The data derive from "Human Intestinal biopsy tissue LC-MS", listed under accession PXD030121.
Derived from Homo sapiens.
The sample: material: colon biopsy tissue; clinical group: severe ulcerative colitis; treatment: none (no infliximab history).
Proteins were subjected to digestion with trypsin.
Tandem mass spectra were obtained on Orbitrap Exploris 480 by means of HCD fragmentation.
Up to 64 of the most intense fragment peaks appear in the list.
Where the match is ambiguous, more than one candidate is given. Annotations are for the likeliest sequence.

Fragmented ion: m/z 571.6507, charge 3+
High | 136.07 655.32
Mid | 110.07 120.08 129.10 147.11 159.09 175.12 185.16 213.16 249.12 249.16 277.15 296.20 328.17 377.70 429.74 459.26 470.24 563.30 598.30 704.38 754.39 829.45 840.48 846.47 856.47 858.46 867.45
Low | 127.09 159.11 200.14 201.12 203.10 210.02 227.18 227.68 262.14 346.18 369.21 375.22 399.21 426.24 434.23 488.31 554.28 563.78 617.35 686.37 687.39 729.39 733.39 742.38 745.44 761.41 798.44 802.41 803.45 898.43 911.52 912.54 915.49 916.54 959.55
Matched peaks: 655.32 is y7, 136.07 is Imm-Y, 185.16 is a2, 754.39 is y8, 598.30 is y6, 213.16 is b2, 377.70 is y8++, 175.12 is y1, 846.47 is b7, 110.07 is Imm-H, 829.45 is b7-NH3, 328.17 is y7++, 470.24 is y4, 733.39 is b6, 686.37 is y13++, 742.38 is y14-NH3++, 262.14 is y5-H2O++, 227.18 is int. LL, 761.41 is b15-NH3++, 399.21 is y3, 959.55 is b8
Candidate sequences: {"LVEK[Carbamyl]YGLLVGGAASHR": "about even, 45%", "[Carbamyl]-LVEKYGLLVGGAASHR": "less likely, 10%", "anything else": "about even, 45%"}
Measured neutral mass: 1711.930 Da